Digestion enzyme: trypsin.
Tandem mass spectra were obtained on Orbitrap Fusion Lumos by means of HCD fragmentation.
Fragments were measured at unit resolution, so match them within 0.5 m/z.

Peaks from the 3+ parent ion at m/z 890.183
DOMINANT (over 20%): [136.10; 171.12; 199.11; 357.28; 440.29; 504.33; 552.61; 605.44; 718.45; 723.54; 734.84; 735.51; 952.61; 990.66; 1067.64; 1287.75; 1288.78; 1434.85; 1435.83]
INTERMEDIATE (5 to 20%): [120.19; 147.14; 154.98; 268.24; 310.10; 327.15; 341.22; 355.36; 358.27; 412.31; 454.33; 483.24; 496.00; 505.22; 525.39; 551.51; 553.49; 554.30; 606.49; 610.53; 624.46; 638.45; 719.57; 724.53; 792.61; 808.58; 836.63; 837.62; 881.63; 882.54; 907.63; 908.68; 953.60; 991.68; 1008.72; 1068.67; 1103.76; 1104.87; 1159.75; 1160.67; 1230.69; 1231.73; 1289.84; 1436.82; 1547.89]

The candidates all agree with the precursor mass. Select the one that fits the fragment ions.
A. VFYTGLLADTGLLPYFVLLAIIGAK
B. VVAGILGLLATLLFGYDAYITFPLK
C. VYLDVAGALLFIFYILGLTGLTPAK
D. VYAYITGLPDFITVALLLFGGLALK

Candidate B: VVAGILGLLATLLFGYDAYITFPLK. Ion matches (b and y): 1 for A, 21 for B, 2 for C and 3 for D.

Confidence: very strong, 99%
Ions assigned: 120.19 -> immonium F | 136.10 -> immonium Y | 147.14 -> y1 | 171.12 -> a2 | 199.11 -> b2 | 327.15 -> b4 | 357.28 -> y3 | 358.27 -> y3 isotope | 412.31 -> a5 | 440.29 -> b5 | 504.33 -> y4 | 525.39 -> a6 | 552.61 -> b12-H2O(2+) | 605.44 -> y5 | 610.53 -> b7 | 723.54 -> b8 | 724.53 -> b8 isotope | 792.61 -> b16-H2O(2+) | 808.58 -> a9 | 836.63 -> b9 | 837.62 -> b9 isotope | 881.63 -> y7 or y15(2+) | 907.63 -> b10 | 908.68 -> b10 isotope | 952.61 -> y8 | 953.60 -> y8 isotope | 990.66 -> b11-H2O | 991.68 -> b11-H2O isotope | 1008.72 -> b11 | 1067.64 -> y9 | 1068.67 -> y9 isotope | 1103.76 -> b12-H2O | 1104.87 -> b12-H2O isotope | 1230.69 -> y10 | 1231.73 -> y10 isotope | 1287.75 -> y11 | 1288.78 -> y11 isotope | 1434.85 -> y12 | 1435.83 -> y12 isotope | 1547.89 -> y13